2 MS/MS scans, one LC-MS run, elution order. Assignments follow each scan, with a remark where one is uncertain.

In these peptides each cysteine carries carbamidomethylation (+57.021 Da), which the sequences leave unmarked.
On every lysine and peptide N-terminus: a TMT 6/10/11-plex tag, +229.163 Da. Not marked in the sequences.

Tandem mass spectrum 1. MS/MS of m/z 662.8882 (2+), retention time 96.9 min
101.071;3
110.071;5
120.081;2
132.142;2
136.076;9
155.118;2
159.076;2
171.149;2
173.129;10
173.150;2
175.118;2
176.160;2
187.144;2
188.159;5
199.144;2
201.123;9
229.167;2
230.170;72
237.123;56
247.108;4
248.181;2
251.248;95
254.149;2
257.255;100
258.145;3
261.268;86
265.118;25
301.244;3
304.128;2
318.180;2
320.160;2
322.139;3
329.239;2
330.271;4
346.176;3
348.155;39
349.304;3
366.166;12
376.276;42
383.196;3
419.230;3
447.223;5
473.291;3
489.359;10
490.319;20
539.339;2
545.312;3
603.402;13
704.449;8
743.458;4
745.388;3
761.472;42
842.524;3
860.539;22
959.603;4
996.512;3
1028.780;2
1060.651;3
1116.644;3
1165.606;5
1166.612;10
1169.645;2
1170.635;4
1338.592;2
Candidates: no confident match

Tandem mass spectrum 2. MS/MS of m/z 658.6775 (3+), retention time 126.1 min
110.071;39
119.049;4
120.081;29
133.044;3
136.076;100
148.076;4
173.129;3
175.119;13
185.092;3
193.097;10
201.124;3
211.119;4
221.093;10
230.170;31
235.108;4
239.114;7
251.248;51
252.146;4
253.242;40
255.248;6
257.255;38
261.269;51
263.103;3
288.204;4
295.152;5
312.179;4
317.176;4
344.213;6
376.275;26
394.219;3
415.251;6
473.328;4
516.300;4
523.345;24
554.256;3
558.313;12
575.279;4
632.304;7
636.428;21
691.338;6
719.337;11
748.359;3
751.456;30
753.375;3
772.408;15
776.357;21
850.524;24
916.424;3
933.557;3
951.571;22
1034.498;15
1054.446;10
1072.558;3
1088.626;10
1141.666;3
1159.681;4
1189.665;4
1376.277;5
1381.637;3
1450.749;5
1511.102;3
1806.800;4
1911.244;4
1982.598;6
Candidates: unassigned

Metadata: The sample was prepared from Mytilus galloprovincialis. The sample: run type: fraction series; material: gills; mixed conditions: control, solvent control (acetone) and TDCPP 10 µg/L at 7 and 28 days; extract: high pH reversed-phase peptide fraction; fraction: fraction 4. Digestion: trypsin. Instrument used: LTQ Orbitrap Elite.